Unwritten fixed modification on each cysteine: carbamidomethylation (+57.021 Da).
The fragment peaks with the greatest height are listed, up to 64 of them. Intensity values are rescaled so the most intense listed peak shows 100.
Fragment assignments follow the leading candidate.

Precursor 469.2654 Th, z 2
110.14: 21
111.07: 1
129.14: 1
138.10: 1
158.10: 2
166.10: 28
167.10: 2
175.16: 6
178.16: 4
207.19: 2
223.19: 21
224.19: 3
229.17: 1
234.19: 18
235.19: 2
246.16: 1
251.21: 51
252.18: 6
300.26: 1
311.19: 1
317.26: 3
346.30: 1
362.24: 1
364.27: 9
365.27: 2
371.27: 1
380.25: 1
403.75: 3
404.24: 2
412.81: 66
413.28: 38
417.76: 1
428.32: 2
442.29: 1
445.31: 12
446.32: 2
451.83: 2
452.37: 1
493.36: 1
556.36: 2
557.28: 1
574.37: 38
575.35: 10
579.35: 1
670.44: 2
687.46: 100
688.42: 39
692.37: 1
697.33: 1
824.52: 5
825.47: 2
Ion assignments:
  175.16 y1
  317.26 y3
  445.31 y4
  574.37 y5
  687.46 y6
  824.52 y7
  412.81 y7^2
  251.21 b2
  364.27 b3
  493.36 b4
  158.10 y1-17
  556.36 y5-18
  670.44 y6-17
  403.75 y7-18^2
  234.19 b2-17
  223.19 a2
  110.14 immonium H
  365.27 b3+i
  446.32 y4+i
  575.35 y5+i
  688.42 y6+i
  825.47 y7+i
Candidates, best first:
- IHLEQAAR - 99%
Modified residues: none | Formula: C40H68N14O12 | Theoretical neutral mass: 936.5141 Da | Mass error: +2.3 ppm | Intensity explained: 79% | Backbone bonds with an ion: 6 of 7 | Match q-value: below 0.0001 | Protein's organism: Nitrosopumilus maritimus | Residues whose order the peaks leave open: none

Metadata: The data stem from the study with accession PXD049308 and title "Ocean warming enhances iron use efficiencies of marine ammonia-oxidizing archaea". Species sampled: Nitrosopumilus maritimus SCM1. Conditions of this sample: strain: SCM1; material: whole cells; medium: trace metal clean medium with 1 mM ammonia. The digestion used trypsin. Acquired on Orbitrap Fusion. Expect fragment mass errors of up to 0.5 m/z.